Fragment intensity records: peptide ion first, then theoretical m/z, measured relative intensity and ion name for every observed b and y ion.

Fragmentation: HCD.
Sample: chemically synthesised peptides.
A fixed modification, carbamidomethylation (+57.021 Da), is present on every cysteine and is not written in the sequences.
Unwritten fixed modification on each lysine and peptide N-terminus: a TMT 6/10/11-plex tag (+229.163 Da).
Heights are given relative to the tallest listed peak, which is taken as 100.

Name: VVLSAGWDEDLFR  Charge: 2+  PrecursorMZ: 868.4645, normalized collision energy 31
175.119 37 y1
322.187 8 y2
329.239 100 b1
428.307 86 b2
435.271 92 y3
541.391 56 b3
550.298 20 y4
628.423 34 b4
679.341 66 y5
699.460 22 b5
756.482 19 b6
794.368 6 y6
942.561 8 b7
980.447 5 y7
1037.469 14 y8
1057.588 30 b8
1108.506 14 y9
1186.631 6 b9
1195.538 25 y10
1301.657 24 b10
1308.622 22 y11
1407.690 26 y12
1414.742 5 b11
1561.810 2 b12

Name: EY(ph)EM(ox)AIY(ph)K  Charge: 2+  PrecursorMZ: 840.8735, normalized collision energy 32
359.213 86 b1
376.276 96 y1
602.242 45 b2
619.305 100 y2
731.285 80 b3
732.389 53 y3
803.427 69 y4
878.320 16 b4
949.358 19 b5
950.462 12 y5
1062.442 23 b6
1079.505 5 y6
1305.471 10 b7
1322.534 7 y7

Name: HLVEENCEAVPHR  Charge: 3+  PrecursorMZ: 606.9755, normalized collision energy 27
175.119 8 y1
205.119 13 y3²⁺
240.660 2 b2²⁺
254.653 2 y4²⁺
290.194 5 b3²⁺
312.178 4 y2
354.716 13 b4²⁺
367.229 7 b1
409.231 100 y3
419.237 18 b5²⁺
434.708 7 y7²⁺
476.258 23 b6²⁺
480.313 15 b2
491.730 6 y8²⁺
508.299 20 y4
556.274 25 b7²⁺
579.336 34 y5
620.795 40 b8²⁺
656.314 53 b9²⁺
705.848 7 b10²⁺
708.379 30 y6
822.904 3 b12²⁺
837.467 15 b5
868.409 17 y7
951.510 15 b6
982.452 8 y8
1111.495 5 y9
1240.583 3 b8
1311.620 3 b9
1410.688 3 b10

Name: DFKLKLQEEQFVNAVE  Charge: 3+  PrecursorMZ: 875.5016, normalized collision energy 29
148.060 44 y1
247.129 69 y2
345.197 25 b1
432.209 12 y4
660.436 19 b5²⁺
716.978 12 b6²⁺
781.008 25 b7²⁺
845.529 31 b8²⁺
910.050 44 b9²⁺
974.080 94 b10²⁺
1047.614 100 b11²⁺
1097.148 75 b12²⁺
1154.169 75 b13²⁺
1189.688 62 b14²⁺